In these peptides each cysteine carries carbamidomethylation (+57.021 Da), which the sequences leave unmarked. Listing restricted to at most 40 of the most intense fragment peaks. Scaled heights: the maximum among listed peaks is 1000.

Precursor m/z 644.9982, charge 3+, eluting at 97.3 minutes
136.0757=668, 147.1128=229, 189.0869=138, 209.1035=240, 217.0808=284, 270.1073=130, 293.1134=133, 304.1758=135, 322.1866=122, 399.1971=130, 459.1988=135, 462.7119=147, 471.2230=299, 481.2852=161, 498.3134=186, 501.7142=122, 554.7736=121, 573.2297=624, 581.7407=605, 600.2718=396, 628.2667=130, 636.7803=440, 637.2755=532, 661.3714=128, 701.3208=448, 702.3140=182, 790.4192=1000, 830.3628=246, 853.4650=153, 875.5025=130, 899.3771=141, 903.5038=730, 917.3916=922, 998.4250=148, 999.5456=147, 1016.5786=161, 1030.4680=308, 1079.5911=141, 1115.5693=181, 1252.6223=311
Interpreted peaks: y1 +K at 147.11, y3 +HD at 399.20, y6 +GGS at 600.27, y7 +T at 701.32, y8 +E at 830.36, y9 +S at 917.39, y9++ at 459.20, y10 +I at 1030.47, b4 at 498.31, b5 +Y at 661.37, b6 +E at 790.42, b7 +L at 903.50, b8 +I at 1016.58, y9-H2O at 899.38, b4-NH3 at 481.29, b5-H2O++ at 322.19, b8-NH3 at 999.55, a7 at 875.50, int(SE-CO) at 189.09, int(SE) at 217.08, int(YE) at 293.11, imm. Y at 136.08
Interpretation: [Carbamyl]-RGLKYELISETGGSHDK
Probability correct: 0.99
Chemical formula: C82H133N25O29; Calculated mass: 1931.9701 Da; Order not fixed by the main ion series: R1-K4, G12-S14, H15-D16

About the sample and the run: The analysed material came from Homo sapiens. The sample: strain: LoVo. The proteins were cleaved with trypsin. Precursors were fragmented using HCD.